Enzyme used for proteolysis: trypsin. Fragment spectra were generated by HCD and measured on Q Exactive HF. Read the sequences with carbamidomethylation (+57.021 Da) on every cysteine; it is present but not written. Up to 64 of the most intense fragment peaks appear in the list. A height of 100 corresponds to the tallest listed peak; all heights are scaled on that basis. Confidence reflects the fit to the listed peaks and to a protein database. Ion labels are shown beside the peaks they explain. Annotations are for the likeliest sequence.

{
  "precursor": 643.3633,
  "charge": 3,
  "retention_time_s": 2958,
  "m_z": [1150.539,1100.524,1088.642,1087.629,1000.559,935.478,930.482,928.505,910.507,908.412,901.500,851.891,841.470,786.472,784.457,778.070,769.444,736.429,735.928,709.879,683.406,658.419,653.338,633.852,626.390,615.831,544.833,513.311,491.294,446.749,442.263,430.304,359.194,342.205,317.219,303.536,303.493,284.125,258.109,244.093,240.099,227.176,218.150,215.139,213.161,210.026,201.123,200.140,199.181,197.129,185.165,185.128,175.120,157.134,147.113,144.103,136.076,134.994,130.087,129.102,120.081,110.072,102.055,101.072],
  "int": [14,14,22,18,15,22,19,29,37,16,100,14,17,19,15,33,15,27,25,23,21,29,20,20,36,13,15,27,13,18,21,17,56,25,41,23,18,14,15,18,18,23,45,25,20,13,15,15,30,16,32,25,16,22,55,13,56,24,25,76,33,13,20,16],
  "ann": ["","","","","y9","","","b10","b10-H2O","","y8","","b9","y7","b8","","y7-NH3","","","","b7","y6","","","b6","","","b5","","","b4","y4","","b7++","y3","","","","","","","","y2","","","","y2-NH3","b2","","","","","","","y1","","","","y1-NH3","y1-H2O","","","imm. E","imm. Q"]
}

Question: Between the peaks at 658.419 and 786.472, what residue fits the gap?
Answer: It works out to 128.053, which fits glutamine (Q) (residue mass 128.059).

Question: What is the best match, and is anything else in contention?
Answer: KAEIALGTGSVDQDLIVAK
ID confidence: 0.99
Other candidates: nothing close

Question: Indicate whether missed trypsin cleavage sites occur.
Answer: 1, located after K1.

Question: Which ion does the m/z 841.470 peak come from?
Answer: The signal at m/z 841.470 corresponds to b9, namely the first 9 residues (KAEIALGTG), charge 1+.

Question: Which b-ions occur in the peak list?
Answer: b2, b4, b5, b6, b7, b8, b9 and b10.

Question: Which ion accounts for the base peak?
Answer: m/z 901.500 represents y8, namely the last 8 residues (DQDLIVAK), charge 1+.